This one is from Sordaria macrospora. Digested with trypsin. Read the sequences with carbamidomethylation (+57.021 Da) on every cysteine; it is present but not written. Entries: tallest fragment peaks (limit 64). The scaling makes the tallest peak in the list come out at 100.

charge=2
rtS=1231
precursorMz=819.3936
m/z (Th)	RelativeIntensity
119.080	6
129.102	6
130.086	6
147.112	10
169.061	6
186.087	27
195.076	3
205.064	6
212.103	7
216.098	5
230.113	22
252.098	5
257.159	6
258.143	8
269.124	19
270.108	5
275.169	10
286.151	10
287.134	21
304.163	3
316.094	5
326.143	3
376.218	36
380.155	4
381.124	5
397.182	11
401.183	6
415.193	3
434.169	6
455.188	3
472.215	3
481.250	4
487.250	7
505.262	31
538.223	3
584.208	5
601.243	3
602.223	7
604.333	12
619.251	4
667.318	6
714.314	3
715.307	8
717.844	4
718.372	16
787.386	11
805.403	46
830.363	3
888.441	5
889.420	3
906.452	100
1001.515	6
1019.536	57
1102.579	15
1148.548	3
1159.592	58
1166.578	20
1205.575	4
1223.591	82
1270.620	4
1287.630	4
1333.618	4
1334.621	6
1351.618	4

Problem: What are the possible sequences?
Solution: ANTQGM[Oxidation]ITSNVETQK [high, 99%]

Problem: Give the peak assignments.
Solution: 906.452: y8, 1223.591: y11, 1159.592: y11-CH4SO, 1019.536: y9, 805.403: y7, 376.218: y3, 505.262: y4, 186.087: b2, 230.113: internal-TQ, 287.134: b3, 1166.578: y10, 269.124: b3-H2O, 718.372: y6, 1102.579: y10-CH4SO, 604.333: y5, 397.182: b4-H2O, 787.386: y7-H2O, 147.112: y1, 275.169: y2, 715.307: b7-NH3, 258.143: y2-NH3, 602.223: b6-NH3, 487.250: y4-H2O, 212.103: internal-TQ-H2O, 434.169: internal-TQGM[Oxidation], 130.086: y1-NH3, 129.102: y1-H2O, 169.061: b2-NH3, 257.159: y2-H2O, 1334.621: y12-NH3, 205.064: internal-GM[Oxidation], 1001.515: y9-H2O, 667.318: y12-H2O²⁺, 888.441: y8-H2O, 216.098: internal-NT, 270.108: b3-NH3, 717.844: y13-H2O²⁺, 1205.575: y11-H2O, 619.251: b6, 455.188: b5-NH3, 601.243: b6-H2O, 889.420: y8-NH3, 415.193: b4, 472.215: b5

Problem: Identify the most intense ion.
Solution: That's y8 at m/z 906.452, in other words the last 8 residues (TSNVETQK), charge 1+.

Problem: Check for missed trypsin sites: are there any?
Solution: No site was missed.

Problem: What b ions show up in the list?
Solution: b2, b3, b4, b5 and b6.